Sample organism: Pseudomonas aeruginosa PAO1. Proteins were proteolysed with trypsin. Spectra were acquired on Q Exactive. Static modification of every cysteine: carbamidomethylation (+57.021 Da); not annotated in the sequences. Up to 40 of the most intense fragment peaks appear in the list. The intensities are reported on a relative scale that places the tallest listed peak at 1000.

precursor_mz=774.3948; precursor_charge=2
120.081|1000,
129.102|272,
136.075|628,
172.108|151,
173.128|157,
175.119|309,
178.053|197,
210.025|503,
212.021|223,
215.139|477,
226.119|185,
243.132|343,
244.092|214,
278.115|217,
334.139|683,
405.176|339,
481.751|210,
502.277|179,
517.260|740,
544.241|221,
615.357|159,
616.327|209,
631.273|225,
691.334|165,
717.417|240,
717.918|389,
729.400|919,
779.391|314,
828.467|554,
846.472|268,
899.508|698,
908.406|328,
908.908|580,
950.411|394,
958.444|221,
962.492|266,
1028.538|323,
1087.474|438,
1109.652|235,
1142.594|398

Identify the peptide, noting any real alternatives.
1. ELYNEAVNLNNVR (confidence 99%)

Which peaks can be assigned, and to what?
136.075 -> imm Y; 175.119 -> y1; 215.139 -> a2; 243.132 -> b2; 502.277 -> y4; 615.357 -> y5; 631.273 -> b5-18; 729.400 -> y6; 828.467 -> y7; 899.508 -> y8; 1028.538 -> y9; 1142.594 -> y10

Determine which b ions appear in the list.
b2.